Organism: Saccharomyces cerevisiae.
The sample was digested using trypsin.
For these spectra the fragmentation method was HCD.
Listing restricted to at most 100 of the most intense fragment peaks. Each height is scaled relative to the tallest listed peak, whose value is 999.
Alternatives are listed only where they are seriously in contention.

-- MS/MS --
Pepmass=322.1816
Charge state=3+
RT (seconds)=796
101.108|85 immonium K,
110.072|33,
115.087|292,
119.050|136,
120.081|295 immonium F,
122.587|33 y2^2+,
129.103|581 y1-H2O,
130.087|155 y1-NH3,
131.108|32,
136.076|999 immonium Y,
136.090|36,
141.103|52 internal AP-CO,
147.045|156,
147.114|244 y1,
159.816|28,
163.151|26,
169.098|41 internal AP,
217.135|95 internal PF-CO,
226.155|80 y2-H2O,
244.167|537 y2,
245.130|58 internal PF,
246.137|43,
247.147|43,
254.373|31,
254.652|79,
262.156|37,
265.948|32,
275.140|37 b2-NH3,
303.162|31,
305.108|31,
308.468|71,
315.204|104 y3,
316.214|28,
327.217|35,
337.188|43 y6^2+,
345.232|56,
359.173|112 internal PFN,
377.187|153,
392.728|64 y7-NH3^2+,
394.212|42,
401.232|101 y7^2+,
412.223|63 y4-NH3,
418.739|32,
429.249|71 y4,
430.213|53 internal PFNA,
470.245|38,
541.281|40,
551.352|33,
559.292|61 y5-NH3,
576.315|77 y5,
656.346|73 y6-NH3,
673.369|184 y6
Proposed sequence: YKPFNAPK - confident
Modifications: none
Formula: C47H69N11O11
Calculated mass: 963.5178 Da
Matched intensity: 73%
Source protein: 2-isopropylmalate synthase (LEU4, P06208)
Position in protein: 39-46
Organism: Saccharomyces cerevisiae
Observed mass: 963.523 Da
Order not shown by the fragments: none